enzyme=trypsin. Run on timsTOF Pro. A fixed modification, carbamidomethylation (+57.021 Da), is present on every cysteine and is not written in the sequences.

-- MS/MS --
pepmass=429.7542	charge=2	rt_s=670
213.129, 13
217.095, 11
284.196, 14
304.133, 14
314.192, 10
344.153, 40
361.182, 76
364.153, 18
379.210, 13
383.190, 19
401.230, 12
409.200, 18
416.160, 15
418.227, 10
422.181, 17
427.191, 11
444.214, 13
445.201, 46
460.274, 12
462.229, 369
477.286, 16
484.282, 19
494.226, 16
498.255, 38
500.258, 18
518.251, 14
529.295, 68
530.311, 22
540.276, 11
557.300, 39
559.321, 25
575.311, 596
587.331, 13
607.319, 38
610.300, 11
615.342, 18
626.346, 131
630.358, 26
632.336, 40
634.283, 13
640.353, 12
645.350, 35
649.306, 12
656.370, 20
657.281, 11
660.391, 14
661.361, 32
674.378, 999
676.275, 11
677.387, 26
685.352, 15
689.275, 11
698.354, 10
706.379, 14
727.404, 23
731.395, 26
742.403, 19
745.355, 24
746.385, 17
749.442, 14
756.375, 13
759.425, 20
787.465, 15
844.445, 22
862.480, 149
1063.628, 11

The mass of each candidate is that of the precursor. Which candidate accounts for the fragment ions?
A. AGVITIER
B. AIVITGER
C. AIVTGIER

Chosen: B (AIVITGER). b and y ions matched to peaks: 1 for A, 6 for B and 4 for C.

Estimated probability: 99%
Fragment annotation:
284.196  b3
344.153  y3-NH3
361.182  y3
444.214  y4-H2O
445.201  y4-NH3
462.229  y4
557.300  y5-H2O
575.311  y5
656.370  y6-H2O
674.378  y6
787.465  y7